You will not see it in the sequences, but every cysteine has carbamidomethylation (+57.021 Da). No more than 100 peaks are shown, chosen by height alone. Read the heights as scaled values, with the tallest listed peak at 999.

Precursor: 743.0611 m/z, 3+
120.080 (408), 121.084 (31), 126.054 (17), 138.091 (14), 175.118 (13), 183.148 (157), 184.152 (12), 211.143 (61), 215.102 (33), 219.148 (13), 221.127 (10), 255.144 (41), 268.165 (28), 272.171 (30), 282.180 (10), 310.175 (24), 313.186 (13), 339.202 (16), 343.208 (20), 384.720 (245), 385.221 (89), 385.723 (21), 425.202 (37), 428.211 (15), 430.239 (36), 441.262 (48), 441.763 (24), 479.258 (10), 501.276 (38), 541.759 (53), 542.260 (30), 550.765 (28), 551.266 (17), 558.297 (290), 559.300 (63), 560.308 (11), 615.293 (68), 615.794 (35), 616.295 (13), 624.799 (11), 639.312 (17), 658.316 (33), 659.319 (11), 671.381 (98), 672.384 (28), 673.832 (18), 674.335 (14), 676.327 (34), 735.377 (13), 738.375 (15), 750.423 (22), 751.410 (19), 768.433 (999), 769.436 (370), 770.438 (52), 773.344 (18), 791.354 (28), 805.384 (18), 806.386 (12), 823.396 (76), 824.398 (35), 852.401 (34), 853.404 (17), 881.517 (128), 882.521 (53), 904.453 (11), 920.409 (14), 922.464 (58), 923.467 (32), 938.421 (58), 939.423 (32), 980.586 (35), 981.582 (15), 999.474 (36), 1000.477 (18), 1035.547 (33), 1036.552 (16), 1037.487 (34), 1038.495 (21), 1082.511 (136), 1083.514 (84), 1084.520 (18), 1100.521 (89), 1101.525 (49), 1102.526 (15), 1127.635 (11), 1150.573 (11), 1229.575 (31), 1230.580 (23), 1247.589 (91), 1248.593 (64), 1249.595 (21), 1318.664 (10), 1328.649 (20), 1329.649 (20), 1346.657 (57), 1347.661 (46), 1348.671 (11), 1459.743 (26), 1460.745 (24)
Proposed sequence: (-17.03)-QVVDPSKDFTFVLPIGASAPR, 99%
Modifications: cyclisation to pyroglutamate on the N-terminus; Elemental formula: C103H159N25O30; Calculated mass: 2226.1685 Da; Precursor error: -3.1 ppm; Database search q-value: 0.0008; Protein match: Uncharacterized protein (NVIE_016740, A0A060HS03); Protein positions: 1068-1088; Taxon: Nitrososphaera viennensis
Labelled peaks:
- 175.118: y1
- 272.171: y2
- 343.208: y3
- 430.239: y4
- 501.276: y5
- 558.297: y6
- 671.381: y7
- 768.433: y8
- 384.720: y8++
- 881.517: y9
- 441.262: y9++
- 980.586: y10
- 310.175: b3
- 425.202: b4
- 852.401: b8
- 999.474: b9
- 1100.521: b10
- 550.765: b10++
- 1247.589: b11
- 1346.657: b12
- 673.832: b12++
- 1459.743: b13
- 255.144: y2-NH3
- 750.423: y8-H2O
- 751.410: y8-NH3
- 1082.511: b10-H2O
- 541.759: b10-H2O++
- 1229.575: b11-H2O
- 615.293: b11-H2O++
- 1328.649: b12-H2O
- 282.180: a3
- 1318.664: a12
- 183.148: internal LP-CO
- 211.143: internal LP
- 215.102: internal VD
- 268.165: internal PIG
- 313.186: internal PSK
- 339.202: internal PIGA
- 428.211: internal DPSK
- 676.327: internal PSKDFT
- 120.080: imm(F)
- 121.084: imm(F) isotope
- 184.152: internal LP-CO isotope
- 385.221: y8++ isotope
- 385.723: y8++ 2nd isotope
- 441.763: y9++ isotope
- 542.260: b10-H2O++ isotope
- 551.266: b10++ isotope
- 559.300: y6 isotope
- 560.308: y6 2nd isotope
- 615.794: b11-H2O++ isotope
- 616.295: b11-H2O++ 2nd isotope
- 672.384: y7 isotope
- 674.335: b12++ isotope
- 769.436: y8 isotope
- 770.438: y8 2nd isotope
- 853.404: b8 isotope
- 882.521: y9 isotope
- 981.582: y10 isotope
- 1000.477: b9 isotope
- 1083.514: b10-H2O isotope
- 1084.520: b10-H2O 2nd isotope
- 1101.525: b10 isotope
- 1102.526: b10 2nd isotope
- 1230.580: b11-H2O isotope
- 1248.593: b11 isotope
- 1249.595: b11 2nd isotope
- 1329.649: b12-H2O isotope
- 1347.661: b12 isotope
- 1348.671: b12 2nd isotope
- 1460.745: b13 isotope

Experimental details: Material from Nitrososphaera viennensis EN76 was analysed. Sample conditions: strain: EN76; material: membrane protein complex (ammonia monooxygenase band); treatment: DSSO cross-linking; medium: freshwater medium with ammonium chloride and pyruvate, continuous culture; extract: DDM membrane extract, BN-PAGE band 7. Proteins were digested with trypsin. The mass spectrometer used was Q Exactive HF, with HCD as the fragmentation method.